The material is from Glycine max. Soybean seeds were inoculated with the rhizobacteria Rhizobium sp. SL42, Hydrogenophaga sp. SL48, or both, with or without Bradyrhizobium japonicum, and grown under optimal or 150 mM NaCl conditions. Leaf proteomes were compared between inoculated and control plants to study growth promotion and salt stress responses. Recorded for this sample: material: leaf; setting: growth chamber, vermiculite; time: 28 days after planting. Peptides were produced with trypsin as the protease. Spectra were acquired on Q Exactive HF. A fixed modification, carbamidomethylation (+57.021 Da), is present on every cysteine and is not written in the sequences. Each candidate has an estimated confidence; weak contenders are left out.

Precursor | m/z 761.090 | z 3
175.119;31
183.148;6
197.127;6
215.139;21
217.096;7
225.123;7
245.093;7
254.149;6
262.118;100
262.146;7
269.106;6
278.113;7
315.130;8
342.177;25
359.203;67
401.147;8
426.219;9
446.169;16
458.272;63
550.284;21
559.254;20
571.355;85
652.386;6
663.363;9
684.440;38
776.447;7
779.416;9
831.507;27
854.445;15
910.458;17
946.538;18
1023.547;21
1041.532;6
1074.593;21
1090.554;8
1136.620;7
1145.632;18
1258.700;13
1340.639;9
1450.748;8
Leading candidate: FNVPLAHMIIAGADFILVPSR 0.99
Calculated monoisotopic mass: 2280.2453 Da; Explained intensity: 75%; Bonds covered: 13 of 20; Neutral mass: 2280.248 Da; Residues the ladder does not order: F1-N2, V3-H7, G12-A13, P19-S20
Assignments: 175.119 = y1, 197.127 = int(VP), 245.093 = b2-NH3, 262.118 = b2, 269.106 = int(HM), 315.130 = int(AGAD), 342.177 = y3-NH3, 359.203 = y3, 458.272 = y4, 571.355 = y5, 663.363 = int(PLAHMI), 684.440 = y6, 779.416 = b7, 831.507 = y7, 910.458 = b8, 946.538 = y8, 1023.547 = b9, 1074.593 = y10, 1136.620 = b10, 1145.632 = y11, 1450.748 = b14